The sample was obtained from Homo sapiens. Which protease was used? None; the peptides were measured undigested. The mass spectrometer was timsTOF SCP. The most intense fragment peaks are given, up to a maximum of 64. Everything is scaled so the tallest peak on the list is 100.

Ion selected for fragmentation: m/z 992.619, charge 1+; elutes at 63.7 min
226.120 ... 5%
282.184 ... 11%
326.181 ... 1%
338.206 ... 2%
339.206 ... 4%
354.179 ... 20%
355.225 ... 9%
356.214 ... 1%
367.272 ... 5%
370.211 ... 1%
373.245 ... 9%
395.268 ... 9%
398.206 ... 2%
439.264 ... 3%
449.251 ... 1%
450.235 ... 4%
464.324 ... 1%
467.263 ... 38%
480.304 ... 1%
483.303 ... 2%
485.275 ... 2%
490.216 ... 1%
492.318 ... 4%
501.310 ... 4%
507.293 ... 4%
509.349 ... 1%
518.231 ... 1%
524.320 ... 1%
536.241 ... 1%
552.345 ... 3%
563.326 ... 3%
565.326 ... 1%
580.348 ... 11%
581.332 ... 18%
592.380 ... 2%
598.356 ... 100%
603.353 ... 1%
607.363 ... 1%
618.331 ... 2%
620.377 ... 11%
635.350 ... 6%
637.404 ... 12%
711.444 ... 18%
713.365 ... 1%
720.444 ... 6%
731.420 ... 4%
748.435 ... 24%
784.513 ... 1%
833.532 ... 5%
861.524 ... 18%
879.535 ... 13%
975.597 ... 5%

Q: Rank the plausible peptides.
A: LPALPQQLI
Estimated confidence: 99%

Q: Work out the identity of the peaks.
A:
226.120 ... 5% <internal-PQ>
282.184 ... 11% <b(3)>
326.181 ... 1% <unknown>
338.206 ... 2% <unknown>
339.206 ... 4% <internal-LPQ>
354.179 ... 20% <internal-PQQ>
355.225 ... 9% <unknown>
356.214 ... 1% <unknown>
367.272 ... 5% <a(4)>
370.211 ... 1% <internal-QQL>
373.245 ... 9% <y(3)>
395.268 ... 9% <b(4)>
398.206 ... 2% <unknown>
439.264 ... 3% <unknown>
449.251 ... 1% <unknown>
450.235 ... 4% <unknown>
464.324 ... 1% <a(5)>
467.263 ... 38% <internal-LPQQ>
480.304 ... 1% <unknown>
483.303 ... 2% <unknown>
485.275 ... 2% <unknown>
490.216 ... 1% <unknown>
492.318 ... 4% <b(5)>
501.310 ... 4% <y(4)>
507.293 ... 4% <internal-PALPQ>
509.349 ... 1% <unknown>
518.231 ... 1% <unknown>
524.320 ... 1% <unknown>
536.241 ... 1% <unknown>
552.345 ... 3% <unknown>
563.326 ... 3% <unknown>
565.326 ... 1% <unknown>
580.348 ... 11% <unknown>
581.332 ... 18% <y(5)-17>
592.380 ... 2% <a(6)>
598.356 ... 100% <y(5)>
603.353 ... 1% <b(6)-17>
607.363 ... 1% <unknown>
618.331 ... 2% <unknown>
620.377 ... 11% <b(6)>
635.350 ... 6% <internal-PALPQQ>
637.404 ... 12% <unknown>
711.444 ... 18% <y(6)>
713.365 ... 1% <unknown>
720.444 ... 6% <a(7)>
731.420 ... 4% <b(7)-17>
748.435 ... 24% <b(7)>
784.513 ... 1% <unknown>
833.532 ... 5% <a(8)>
861.524 ... 18% <b(8)>
879.535 ... 13% <y(8)>
975.597 ... 5% <parent-17>

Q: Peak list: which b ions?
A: b3, b4, b5, b6, b7 and b8.

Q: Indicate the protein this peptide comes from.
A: Collagen alpha-3(VI) chain (COL6A3, P12111), residues 805 to 813.

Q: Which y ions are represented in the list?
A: y3, y4, y5, y6 and y8.